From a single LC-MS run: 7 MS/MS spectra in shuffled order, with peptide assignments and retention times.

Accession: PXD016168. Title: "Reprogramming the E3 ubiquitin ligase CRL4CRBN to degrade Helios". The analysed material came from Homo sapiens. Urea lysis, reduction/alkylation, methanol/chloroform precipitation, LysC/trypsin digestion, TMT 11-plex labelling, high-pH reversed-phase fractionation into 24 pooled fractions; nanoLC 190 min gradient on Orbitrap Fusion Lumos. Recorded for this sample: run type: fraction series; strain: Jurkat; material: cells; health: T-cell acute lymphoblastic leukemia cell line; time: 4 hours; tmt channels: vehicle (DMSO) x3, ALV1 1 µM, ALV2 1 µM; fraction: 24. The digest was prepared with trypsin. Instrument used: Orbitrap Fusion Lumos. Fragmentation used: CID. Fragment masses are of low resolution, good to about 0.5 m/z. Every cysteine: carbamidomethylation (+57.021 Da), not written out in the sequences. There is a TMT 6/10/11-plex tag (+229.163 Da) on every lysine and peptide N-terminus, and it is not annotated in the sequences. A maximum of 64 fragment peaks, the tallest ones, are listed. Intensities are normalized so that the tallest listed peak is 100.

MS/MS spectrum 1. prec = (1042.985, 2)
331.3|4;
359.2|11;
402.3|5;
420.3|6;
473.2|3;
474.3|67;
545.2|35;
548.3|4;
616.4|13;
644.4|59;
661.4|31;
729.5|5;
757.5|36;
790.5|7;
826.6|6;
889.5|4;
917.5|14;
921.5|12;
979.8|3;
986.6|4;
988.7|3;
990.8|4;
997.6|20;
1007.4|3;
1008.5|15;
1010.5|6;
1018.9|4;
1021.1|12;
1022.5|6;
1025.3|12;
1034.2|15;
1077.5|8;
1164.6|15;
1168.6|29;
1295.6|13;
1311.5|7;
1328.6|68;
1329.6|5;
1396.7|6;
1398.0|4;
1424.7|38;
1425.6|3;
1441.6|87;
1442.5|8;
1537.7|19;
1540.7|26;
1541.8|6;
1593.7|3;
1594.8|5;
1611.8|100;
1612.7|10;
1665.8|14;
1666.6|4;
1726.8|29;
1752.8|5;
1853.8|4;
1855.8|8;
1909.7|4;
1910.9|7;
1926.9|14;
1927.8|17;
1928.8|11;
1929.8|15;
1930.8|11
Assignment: EDAVLCCSMELQSTGR
Probability: 99%
Peak identities:
331.3|4 (a1);
359.2|11 (b1);
402.3|5 (y4-H2O);
420.3|6 (y4);
473.2|3 (n/a);
474.3|67 (b2);
545.2|35 (b3);
548.3|4 (y5);
616.4|13 (a4);
644.4|59 (b4);
661.4|31 (y6);
729.5|5 (a5);
757.5|36 (b5);
790.5|7 (y7);
826.6|6 (n/a);
889.5|4 (a6);
917.5|14 (b6);
921.5|12 (y8);
979.8|3 (n/a);
986.6|4 (n/a);
988.7|3 (n/a);
990.8|4 (n/a);
997.6|20 (n/a);
1007.4|3 (n/a);
1008.5|15 (y9);
1010.5|6 (n/a);
1018.9|4 (n/a);
1021.1|12 (n/a);
1022.5|6 (n/a);
1025.3|12 (n/a);
1034.2|15 (precursor-H2O 2+);
1077.5|8 (b7);
1164.6|15 (b8);
1168.6|29 (y10);
1295.6|13 (b9);
1311.5|7 (y11-NH3);
1328.6|68 (y11);
1329.6|5 (y11 isotope);
1396.7|6 (a10);
1398.0|4 (n/a);
1424.7|38 (b10);
1425.6|3 (b10 isotope);
1441.6|87 (y12);
1442.5|8 (y12 isotope);
1537.7|19 (b11);
1540.7|26 (y13);
1541.8|6 (y13 isotope);
1593.7|3 (y14-H2O);
1594.8|5 (y14-NH3);
1611.8|100 (y14);
1612.7|10 (y14 isotope);
1665.8|14 (b12);
1666.6|4 (b12 isotope);
1726.8|29 (y15);
1752.8|5 (b13);
1853.8|4 (b14);
1855.8|8 (n/a);
1909.7|4 (n/a);
1910.9|7 (b15);
1926.9|14 (n/a);
1927.8|17 (n/a);
1928.8|11 (n/a);
1929.8|15 (n/a);
1930.8|11 (n/a)
RT (min): 94.0

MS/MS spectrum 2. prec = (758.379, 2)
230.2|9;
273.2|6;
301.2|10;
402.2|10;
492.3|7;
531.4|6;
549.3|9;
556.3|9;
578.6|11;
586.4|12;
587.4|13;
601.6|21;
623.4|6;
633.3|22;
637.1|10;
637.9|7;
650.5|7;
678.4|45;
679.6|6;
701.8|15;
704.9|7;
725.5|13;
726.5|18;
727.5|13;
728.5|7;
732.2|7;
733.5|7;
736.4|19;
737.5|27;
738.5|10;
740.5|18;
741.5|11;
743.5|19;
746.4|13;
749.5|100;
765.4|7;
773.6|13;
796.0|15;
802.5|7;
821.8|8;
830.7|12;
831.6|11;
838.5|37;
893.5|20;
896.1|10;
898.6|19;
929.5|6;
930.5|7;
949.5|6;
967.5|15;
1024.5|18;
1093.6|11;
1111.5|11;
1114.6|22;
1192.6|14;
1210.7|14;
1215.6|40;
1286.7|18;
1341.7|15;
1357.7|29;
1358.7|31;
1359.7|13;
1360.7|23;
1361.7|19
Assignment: ATFESQMSVMR
Probability: 99%
Peak identities:
230.2|9 (n/a);
273.2|6 (a1);
301.2|10 (b1);
402.2|10 (b2);
492.3|7 (y4);
531.4|6 (b3-H2O);
549.3|9 (b3);
556.3|9 (n/a);
578.6|11 (n/a);
586.4|12 (n/a);
587.4|13 (n/a);
601.6|21 (n/a);
623.4|6 (y5);
633.3|22 (n/a);
637.1|10 (n/a);
637.9|7 (n/a);
650.5|7 (a4);
678.4|45 (b4);
679.6|6 (b4 isotope);
701.8|15 (n/a);
704.9|7 (n/a);
725.5|13 (n/a);
726.5|18 (n/a);
727.5|13 (n/a);
728.5|7 (n/a);
732.2|7 (n/a);
733.5|7 (y6-H2O);
736.4|19 (n/a);
737.5|27 (a5);
738.5|10 (n/a);
740.5|18 (n/a);
741.5|11 (n/a);
743.5|19 (n/a);
746.4|13 (n/a);
749.5|100 (precursor-H2O 2+);
765.4|7 (b5);
773.6|13 (n/a);
796.0|15 (n/a);
802.5|7 (n/a);
821.8|8 (n/a);
830.7|12 (n/a);
831.6|11 (n/a);
838.5|37 (y7);
893.5|20 (b6);
896.1|10 (n/a);
898.6|19 (n/a);
929.5|6 (n/a);
930.5|7 (n/a);
949.5|6 (y8-H2O);
967.5|15 (y8);
1024.5|18 (b7);
1093.6|11 (b8-H2O);
1111.5|11 (b8);
1114.6|22 (y9);
1192.6|14 (b9-H2O);
1210.7|14 (b9);
1215.6|40 (y10);
1286.7|18 (n/a);
1341.7|15 (b10);
1357.7|29 (n/a);
1358.7|31 (n/a);
1359.7|13 (n/a);
1360.7|23 (n/a);
1361.7|19 (n/a)
RT (min): 84.9

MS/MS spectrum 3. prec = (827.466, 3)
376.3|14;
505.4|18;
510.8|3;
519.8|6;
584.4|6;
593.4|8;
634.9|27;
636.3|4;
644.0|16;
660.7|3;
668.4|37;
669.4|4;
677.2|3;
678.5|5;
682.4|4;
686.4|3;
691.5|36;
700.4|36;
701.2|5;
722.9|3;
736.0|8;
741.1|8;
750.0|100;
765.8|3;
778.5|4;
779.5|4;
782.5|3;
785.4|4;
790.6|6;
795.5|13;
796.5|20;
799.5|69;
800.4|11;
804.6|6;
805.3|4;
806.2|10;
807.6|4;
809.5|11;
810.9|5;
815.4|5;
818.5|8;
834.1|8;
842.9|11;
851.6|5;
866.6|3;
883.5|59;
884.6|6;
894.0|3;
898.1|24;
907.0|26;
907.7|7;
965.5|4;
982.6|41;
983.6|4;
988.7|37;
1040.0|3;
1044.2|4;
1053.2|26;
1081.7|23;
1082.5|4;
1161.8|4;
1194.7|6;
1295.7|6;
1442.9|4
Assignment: LTTPGTHTFTLVVSQYEK
Probability: 99%
Peak identities:
376.3|14 (y1);
505.4|18 (y2);
510.8|3 (n/a);
519.8|6 (b8 2+);
584.4|6 (b9-H2O 2+);
593.4|8 (b9 2+);
634.9|27 (b10-H2O 2+);
636.3|4 (n/a);
644.0|16 (b10 2+);
660.7|3 (n/a);
668.4|37 (y3);
669.4|4 (y3 isotope);
677.2|3 (n/a);
678.5|5 (n/a);
682.4|4 (n/a);
686.4|3 (n/a);
691.5|36 (b11-H2O 2+);
700.4|36 (b11 2+);
701.2|5 (n/a);
722.9|3 (n/a);
736.0|8 (n/a);
741.1|8 (n/a);
750.0|100 (b12 2+);
765.8|3 (n/a);
778.5|4 (y4-H2O);
779.5|4 (n/a);
782.5|3 (b6-H2O);
785.4|4 (n/a);
790.6|6 (n/a);
795.5|13 (n/a);
796.5|20 (y4);
799.5|69 (b13 2+);
800.4|11 (n/a);
804.6|6 (n/a);
805.3|4 (n/a);
806.2|10 (n/a);
807.6|4 (n/a);
809.5|11 (n/a);
810.9|5 (n/a);
815.4|5 (n/a);
818.5|8 (n/a);
834.1|8 (n/a);
842.9|11 (b14 2+);
851.6|5 (n/a);
866.6|3 (n/a);
883.5|59 (y5);
884.6|6 (y5 isotope);
894.0|3 (n/a);
898.1|24 (b15-H2O 2+);
907.0|26 (b15 2+);
907.7|7 (n/a);
965.5|4 (y6-NH3);
982.6|41 (y6);
983.6|4 (y6 isotope);
988.7|37 (b16 2+);
1040.0|3 (n/a);
1044.2|4 (n/a);
1053.2|26 (b17 2+);
1081.7|23 (y7);
1082.5|4 (y7 isotope);
1161.8|4 (n/a);
1194.7|6 (y8);
1295.7|6 (y9);
1442.9|4 (y10)
RT (min): 156.4

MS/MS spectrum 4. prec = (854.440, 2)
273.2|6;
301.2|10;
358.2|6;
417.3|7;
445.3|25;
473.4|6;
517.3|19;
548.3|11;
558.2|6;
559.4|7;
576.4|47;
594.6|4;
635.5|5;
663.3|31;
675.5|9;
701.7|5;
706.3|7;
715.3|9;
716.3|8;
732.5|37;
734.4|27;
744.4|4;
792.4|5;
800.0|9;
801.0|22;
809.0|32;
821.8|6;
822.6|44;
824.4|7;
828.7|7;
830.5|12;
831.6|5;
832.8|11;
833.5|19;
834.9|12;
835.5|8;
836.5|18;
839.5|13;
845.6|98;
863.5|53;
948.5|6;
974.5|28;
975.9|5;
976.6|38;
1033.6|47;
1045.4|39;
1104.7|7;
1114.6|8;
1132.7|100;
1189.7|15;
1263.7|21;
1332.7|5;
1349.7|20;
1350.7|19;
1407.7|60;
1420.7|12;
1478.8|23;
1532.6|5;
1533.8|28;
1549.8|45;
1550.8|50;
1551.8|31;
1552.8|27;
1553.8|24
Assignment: AGSMSAELGVGCALR
Probability: 99%
Peak identities:
273.2|6 (a1);
301.2|10 (b1);
358.2|6 (b2);
417.3|7 (a3);
445.3|25 (b3);
473.4|6 (n/a);
517.3|19 (n/a);
548.3|11 (a4);
558.2|6 (n/a);
559.4|7 (n/a);
576.4|47 (y5 or b4);
594.6|4 (n/a);
635.5|5 (a5);
663.3|31 (b5);
675.5|9 (y6);
701.7|5 (n/a);
706.3|7 (a6);
715.3|9 (y7-NH3);
716.3|8 (n/a);
732.5|37 (y7);
734.4|27 (b6);
744.4|4 (n/a);
792.4|5 (n/a);
800.0|9 (n/a);
801.0|22 (n/a);
809.0|32 (n/a);
821.8|6 (n/a);
822.6|44 (n/a);
824.4|7 (n/a);
828.7|7 (n/a);
830.5|12 (n/a);
831.6|5 (n/a);
832.8|11 (n/a);
833.5|19 (n/a);
834.9|12 (n/a);
835.5|8 (n/a);
836.5|18 (n/a);
839.5|13 (n/a);
845.6|98 (n/a);
863.5|53 (b7);
948.5|6 (a8);
974.5|28 (y9);
975.9|5 (n/a);
976.6|38 (b8);
1033.6|47 (b9);
1045.4|39 (y10);
1104.7|7 (a10);
1114.6|8 (b10-H2O or y11-H2O);
1132.7|100 (y11);
1189.7|15 (b11);
1263.7|21 (y12);
1332.7|5 (y13-H2O);
1349.7|20 (b12);
1350.7|19 (y13);
1407.7|60 (y14);
1420.7|12 (b13);
1478.8|23 (n/a);
1532.6|5 (n/a);
1533.8|28 (b14);
1549.8|45 (n/a);
1550.8|50 (n/a);
1551.8|31 (n/a);
1552.8|27 (n/a);
1553.8|24 (n/a)
RT (min): 99.3

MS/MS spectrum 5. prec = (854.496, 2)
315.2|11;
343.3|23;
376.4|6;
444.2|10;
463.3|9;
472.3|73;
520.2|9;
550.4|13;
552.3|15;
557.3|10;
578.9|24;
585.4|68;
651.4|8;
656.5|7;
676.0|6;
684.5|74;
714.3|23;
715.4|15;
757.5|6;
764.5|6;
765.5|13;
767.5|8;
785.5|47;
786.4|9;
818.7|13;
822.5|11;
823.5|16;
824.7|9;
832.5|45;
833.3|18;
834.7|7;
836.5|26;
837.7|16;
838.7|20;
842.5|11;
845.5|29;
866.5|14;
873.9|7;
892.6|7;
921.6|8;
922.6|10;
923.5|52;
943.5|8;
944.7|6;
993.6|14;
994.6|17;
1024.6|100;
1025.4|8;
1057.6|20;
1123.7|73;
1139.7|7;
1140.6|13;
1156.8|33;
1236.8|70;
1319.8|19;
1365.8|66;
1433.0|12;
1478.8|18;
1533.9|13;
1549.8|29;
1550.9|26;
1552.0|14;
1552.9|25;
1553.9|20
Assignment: LELVTGTNVYITR
Probability: 99%
Peak identities:
315.2|11 (a1);
343.3|23 (b1);
376.4|6 (n/a);
444.2|10 (a2);
463.3|9 (n/a);
472.3|73 (b2);
520.2|9 (n/a);
550.4|13 (n/a);
552.3|15 (y4);
557.3|10 (a3);
578.9|24 (n/a);
585.4|68 (b3);
651.4|8 (y5);
656.5|7 (a4);
676.0|6 (n/a);
684.5|74 (b4);
714.3|23 (n/a);
715.4|15 (n/a);
757.5|6 (a5);
764.5|6 (n/a);
765.5|13 (y6);
767.5|8 (b5-H2O);
785.5|47 (b5);
786.4|9 (b5 isotope);
818.7|13 (n/a);
822.5|11 (n/a);
823.5|16 (n/a);
824.7|9 (n/a);
832.5|45 (n/a);
833.3|18 (n/a);
834.7|7 (n/a);
836.5|26 (n/a);
837.7|16 (n/a);
838.7|20 (n/a);
842.5|11 (b6);
845.5|29 (precursor-H2O 2+);
866.5|14 (y7);
873.9|7 (n/a);
892.6|7 (n/a);
921.6|8 (n/a);
922.6|10 (n/a);
923.5|52 (y8);
943.5|8 (b7);
944.7|6 (n/a);
993.6|14 (n/a);
994.6|17 (n/a);
1024.6|100 (y9);
1025.4|8 (y9 isotope);
1057.6|20 (b8);
1123.7|73 (y10);
1139.7|7 (b9-NH3);
1140.6|13 (n/a);
1156.8|33 (b9);
1236.8|70 (y11);
1319.8|19 (b10);
1365.8|66 (y12);
1433.0|12 (b11);
1478.8|18 (n/a);
1533.9|13 (b12);
1549.8|29 (n/a);
1550.9|26 (n/a);
1552.0|14 (n/a);
1552.9|25 (n/a);
1553.9|20 (n/a)
RT (min): 148.3

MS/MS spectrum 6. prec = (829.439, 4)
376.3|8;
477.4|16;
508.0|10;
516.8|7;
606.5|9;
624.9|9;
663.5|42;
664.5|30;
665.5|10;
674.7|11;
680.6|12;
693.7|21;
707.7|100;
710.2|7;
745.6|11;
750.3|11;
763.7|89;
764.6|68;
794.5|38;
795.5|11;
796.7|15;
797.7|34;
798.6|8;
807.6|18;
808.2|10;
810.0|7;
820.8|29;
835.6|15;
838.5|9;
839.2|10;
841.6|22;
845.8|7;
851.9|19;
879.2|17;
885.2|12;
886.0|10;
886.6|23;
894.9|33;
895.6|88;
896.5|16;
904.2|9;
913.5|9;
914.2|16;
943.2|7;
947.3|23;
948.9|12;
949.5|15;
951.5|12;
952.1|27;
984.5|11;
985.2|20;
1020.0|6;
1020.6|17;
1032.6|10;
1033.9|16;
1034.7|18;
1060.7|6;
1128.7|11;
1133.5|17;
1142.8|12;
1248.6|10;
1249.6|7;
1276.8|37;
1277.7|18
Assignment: TVAYVPSISEHILGEAAVSEHTMGETK
Probability: 99%
Peak identities:
376.3|8 (y1);
477.4|16 (y2);
508.0|10 (n/a);
516.8|7 (y7 2+);
606.5|9 (y3);
624.9|9 (y9 2+);
663.5|42 (y4);
664.5|30 (n/a);
665.5|10 (n/a);
674.7|11 (y10 2+ or y17-H2O 3+);
680.6|12 (n/a);
693.7|21 (n/a);
707.7|100 (b11 2+);
710.2|7 (y11 2+);
745.6|11 (y12 2+ or b5-H2O);
750.3|11 (n/a);
763.7|89 (b5 or b12 2+);
764.6|68 (n/a);
794.5|38 (y5);
795.5|11 (y5 isotope);
796.7|15 (n/a);
797.7|34 (n/a);
798.6|8 (n/a);
807.6|18 (n/a);
808.2|10 (n/a);
810.0|7 (y13 2+);
820.8|29 (b13 2+);
835.6|15 (n/a);
838.5|9 (y14 2+);
839.2|10 (n/a);
841.6|22 (n/a);
845.8|7 (n/a);
851.9|19 (y22 3+);
879.2|17 (n/a);
885.2|12 (n/a);
886.0|10 (n/a);
886.6|23 (n/a);
894.9|33 (y15 2+);
895.6|88 (y6);
896.5|16 (y6 isotope);
904.2|9 (n/a);
913.5|9 (b15 2+);
914.2|16 (n/a);
943.2|7 (n/a);
947.3|23 (n/a);
948.9|12 (n/a);
949.5|15 (n/a);
951.5|12 (y16 2+);
952.1|27 (n/a);
984.5|11 (b17 2+);
985.2|20 (n/a);
1020.0|6 (y17 2+);
1020.6|17 (n/a);
1032.6|10 (y7);
1033.9|16 (n/a);
1034.7|18 (n/a);
1060.7|6 (b8);
1128.7|11 (n/a);
1133.5|17 (n/a);
1142.8|12 (n/a);
1248.6|10 (y9);
1249.6|7 (y9 isotope);
1276.8|37 (b10 or y22 2+);
1277.7|18 (n/a)
RT (min): 168.8

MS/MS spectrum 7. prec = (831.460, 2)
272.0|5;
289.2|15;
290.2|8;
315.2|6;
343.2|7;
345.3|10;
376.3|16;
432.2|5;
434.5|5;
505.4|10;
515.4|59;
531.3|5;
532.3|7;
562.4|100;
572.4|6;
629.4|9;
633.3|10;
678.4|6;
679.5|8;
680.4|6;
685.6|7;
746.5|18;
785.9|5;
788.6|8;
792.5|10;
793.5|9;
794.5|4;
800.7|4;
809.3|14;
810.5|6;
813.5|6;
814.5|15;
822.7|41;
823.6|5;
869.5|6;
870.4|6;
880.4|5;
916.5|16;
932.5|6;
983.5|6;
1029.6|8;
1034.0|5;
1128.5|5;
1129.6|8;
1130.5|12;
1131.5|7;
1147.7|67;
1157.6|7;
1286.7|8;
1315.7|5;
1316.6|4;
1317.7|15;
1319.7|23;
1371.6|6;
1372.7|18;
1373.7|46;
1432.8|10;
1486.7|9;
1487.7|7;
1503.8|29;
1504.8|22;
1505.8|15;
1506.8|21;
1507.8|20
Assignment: LGDNTGELQEK
Probability: 99%
Peak identities:
272.0|5 (n/a);
289.2|15 (n/a);
290.2|8 (n/a);
315.2|6 (a1);
343.2|7 (b1);
345.3|10 (n/a);
376.3|16 (y1);
432.2|5 (n/a);
434.5|5 (n/a);
505.4|10 (y2);
515.4|59 (b3);
531.3|5 (n/a);
532.3|7 (n/a);
562.4|100 (n/a);
572.4|6 (n/a);
629.4|9 (b4);
633.3|10 (y3);
678.4|6 (n/a);
679.5|8 (n/a);
680.4|6 (n/a);
685.6|7 (n/a);
746.5|18 (y4);
785.9|5 (n/a);
788.6|8 (n/a);
792.5|10 (n/a);
793.5|9 (n/a);
794.5|4 (n/a);
800.7|4 (n/a);
809.3|14 (n/a);
810.5|6 (n/a);
813.5|6 (n/a);
814.5|15 (n/a);
822.7|41 (precursor-H2O 2+);
823.6|5 (n/a);
869.5|6 (n/a);
870.4|6 (n/a);
880.4|5 (n/a);
916.5|16 (b7);
932.5|6 (y6);
983.5|6 (n/a);
1029.6|8 (b8);
1034.0|5 (n/a);
1128.5|5 (n/a);
1129.6|8 (n/a);
1130.5|12 (n/a);
1131.5|7 (n/a);
1147.7|67 (y8);
1157.6|7 (b9);
1286.7|8 (b10);
1315.7|5 (n/a);
1316.6|4 (n/a);
1317.7|15 (n/a);
1319.7|23 (y10);
1371.6|6 (n/a);
1372.7|18 (n/a);
1373.7|46 (n/a);
1432.8|10 (n/a);
1486.7|9 (n/a);
1487.7|7 (n/a);
1503.8|29 (n/a);
1504.8|22 (n/a);
1505.8|15 (n/a);
1506.8|21 (n/a);
1507.8|20 (n/a)
RT (min): 55.2